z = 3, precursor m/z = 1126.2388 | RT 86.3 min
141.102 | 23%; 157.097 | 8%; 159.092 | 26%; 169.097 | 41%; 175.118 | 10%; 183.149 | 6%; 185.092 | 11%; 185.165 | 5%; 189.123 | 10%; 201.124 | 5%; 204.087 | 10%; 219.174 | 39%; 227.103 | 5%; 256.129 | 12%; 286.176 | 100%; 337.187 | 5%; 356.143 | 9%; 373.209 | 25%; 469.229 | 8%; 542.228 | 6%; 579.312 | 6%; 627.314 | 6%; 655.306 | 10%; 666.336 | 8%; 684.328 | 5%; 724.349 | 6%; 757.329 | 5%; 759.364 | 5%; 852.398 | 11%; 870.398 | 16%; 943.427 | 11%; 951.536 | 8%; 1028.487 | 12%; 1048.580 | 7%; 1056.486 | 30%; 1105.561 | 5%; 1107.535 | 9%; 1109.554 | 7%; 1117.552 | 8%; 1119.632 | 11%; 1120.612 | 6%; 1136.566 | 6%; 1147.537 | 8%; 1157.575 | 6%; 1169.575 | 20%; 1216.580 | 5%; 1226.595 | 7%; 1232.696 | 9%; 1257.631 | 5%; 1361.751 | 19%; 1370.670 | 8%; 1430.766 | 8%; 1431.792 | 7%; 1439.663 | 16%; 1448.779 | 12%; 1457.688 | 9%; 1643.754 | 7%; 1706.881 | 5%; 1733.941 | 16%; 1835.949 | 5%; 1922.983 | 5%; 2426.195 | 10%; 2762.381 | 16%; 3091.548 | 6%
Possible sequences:
- LPEEWSQWLGGSSWPGYVRPLPPAAIESPAV (0.90)
Monoisotopic mass: 3375.6928 Da; Precursor mass error: +0.5 ppm; Source protein: Heat shock protein beta-1 (HSPB1, P04792); Residues: 38-68; Organism: Homo sapiens; Observed mass: 3375.695 Da; Order taken from the database: L1-E4, S6-Q7, G11-S13, P15-L21, P22-A25, I26-E27, A30-V31
Fragment assignments: y2 = 189.123, y3 = 286.176, y4 = 373.209, y17 = 1733.941, b4 = 469.229, b5 = 655.306, b7 = 870.398, b8 = 1056.486, b9 = 1169.575, b10 = 1226.595, b13 = 1457.688, b14 = 1643.754, b21 = 2426.195, b25 = 2762.381, b28 = 3091.548, y18-H2O^2 = 951.536, b7-H2O = 852.398, b13-H2O = 1439.663, a2 = 183.149, a5 = 627.314, a8 = 1028.487, internal PA-CO = 141.102, internal SP-CO = 157.097, internal PA = 169.097, internal SP = 185.092, internal PE = 227.103, internal SPA = 256.129, internal PPAA = 337.187, internal PEE = 356.143, internal PEEW = 542.228, internal PPAAIE = 579.312, imm(W) = 159.092

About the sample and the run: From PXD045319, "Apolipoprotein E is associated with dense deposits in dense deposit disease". The sample material stems from Homo sapiens. The sample: material: laser-microdissected glomeruli (FFPE kidney biopsy); clinical group: dense deposit disease. Cleaved with trypsin.